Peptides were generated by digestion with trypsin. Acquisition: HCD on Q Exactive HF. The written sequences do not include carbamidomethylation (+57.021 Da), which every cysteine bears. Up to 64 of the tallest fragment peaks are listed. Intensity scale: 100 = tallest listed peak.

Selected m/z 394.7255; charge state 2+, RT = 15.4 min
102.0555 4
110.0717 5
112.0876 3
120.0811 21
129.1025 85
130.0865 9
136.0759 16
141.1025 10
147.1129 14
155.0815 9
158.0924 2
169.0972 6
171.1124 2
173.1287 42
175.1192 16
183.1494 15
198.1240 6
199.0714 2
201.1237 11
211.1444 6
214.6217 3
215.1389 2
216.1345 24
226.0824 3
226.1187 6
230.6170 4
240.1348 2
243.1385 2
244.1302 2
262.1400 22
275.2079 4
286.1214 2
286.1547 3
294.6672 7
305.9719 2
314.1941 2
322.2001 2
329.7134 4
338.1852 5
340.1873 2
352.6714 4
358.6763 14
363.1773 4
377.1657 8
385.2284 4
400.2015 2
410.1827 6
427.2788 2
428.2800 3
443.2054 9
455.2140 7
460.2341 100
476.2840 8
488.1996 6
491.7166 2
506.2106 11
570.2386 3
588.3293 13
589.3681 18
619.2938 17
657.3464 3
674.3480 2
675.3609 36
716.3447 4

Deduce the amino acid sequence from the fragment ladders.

A neutral mass of 787.436 Da follows from the precursor at m/z 394.7255 with charge 2+.

y series, read from the C-terminus, starting from water plus a proton (19.018):
y1 175.1192: +156.1014 = R
y3 363.1773: +188.0581 = possibly G + M
y4 460.2341: +97.0568 = P
y5 588.3293: +128.0952 = K
y6 675.3609: +87.0316 = S
From the last y ion to the whole peptide (MH+): 113.08 = L/I

What the steps support is LSKP[gap 188.0581]R; they leave the rest open. Leu and Ile weigh the same, so both are written L.

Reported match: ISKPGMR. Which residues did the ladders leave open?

The gap of 188.0581 is GM, calculated 188.062.
Its calculated mass is 787.437 Da, and the precursor gives 787.436.

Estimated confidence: 99%
Assignments: 175.1192 = y1, 363.1773 = y3, 460.2341 = y4, 588.3293 = y5, 294.6672 = y5++, 675.3609 = y6, 338.1852 = y6++, 201.1237 = b2, 158.0924 = y1-NH3, 443.2054 = y4-NH3, 286.1547 = y5-NH3++, 657.3464 = y6-H2O, 173.1287 = a2, 286.1214 = internal PGM, 112.0876 = immonium R-NH3
Apparently also in the isolation window: APIEDDK, charge 2, m/z 394.19; its peaks: 147.1129 = y1, 169.0972 = b2, 262.1400 = y2, 377.1657 = y3, 506.2106 = y4, 619.2938 = y5, 716.3447 = y6